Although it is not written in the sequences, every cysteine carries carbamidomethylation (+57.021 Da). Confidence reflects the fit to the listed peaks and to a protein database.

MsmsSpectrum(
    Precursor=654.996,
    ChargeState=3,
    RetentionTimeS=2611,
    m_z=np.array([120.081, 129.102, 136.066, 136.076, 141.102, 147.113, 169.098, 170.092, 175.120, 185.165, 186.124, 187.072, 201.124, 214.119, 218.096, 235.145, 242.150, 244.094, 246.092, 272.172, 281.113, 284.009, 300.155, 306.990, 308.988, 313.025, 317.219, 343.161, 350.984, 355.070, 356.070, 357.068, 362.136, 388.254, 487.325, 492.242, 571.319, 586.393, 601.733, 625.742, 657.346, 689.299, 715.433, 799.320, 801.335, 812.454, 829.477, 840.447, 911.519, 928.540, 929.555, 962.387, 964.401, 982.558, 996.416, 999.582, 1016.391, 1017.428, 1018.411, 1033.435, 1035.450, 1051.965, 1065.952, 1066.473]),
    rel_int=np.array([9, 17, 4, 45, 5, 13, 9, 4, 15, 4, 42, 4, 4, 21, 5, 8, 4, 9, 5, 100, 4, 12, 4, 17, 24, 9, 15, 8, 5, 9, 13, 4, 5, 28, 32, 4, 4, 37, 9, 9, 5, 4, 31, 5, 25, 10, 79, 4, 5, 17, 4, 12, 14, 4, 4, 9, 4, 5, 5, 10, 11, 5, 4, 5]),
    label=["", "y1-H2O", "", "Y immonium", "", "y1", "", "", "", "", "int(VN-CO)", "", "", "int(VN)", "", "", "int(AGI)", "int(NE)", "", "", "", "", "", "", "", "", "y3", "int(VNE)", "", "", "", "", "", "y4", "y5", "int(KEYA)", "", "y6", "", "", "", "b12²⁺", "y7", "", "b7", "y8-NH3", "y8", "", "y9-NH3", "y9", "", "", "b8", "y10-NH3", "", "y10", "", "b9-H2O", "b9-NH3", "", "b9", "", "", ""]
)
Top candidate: (+42.01)-GNTDNKEYAVNEVVAGIK (confident)
PTMs: acetylation on the N-terminus; Molecular formula: C84H135N23O31; Share of listed intensity explained: 57%; Bond coverage: 10 of 17; Species: Homo sapiens; Residues whose order the peaks leave open: G1-E7, G16-I17

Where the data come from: The sample was taken from Homo sapiens. Proteins were digested with trypsin. Note that fragmentation was by HCD.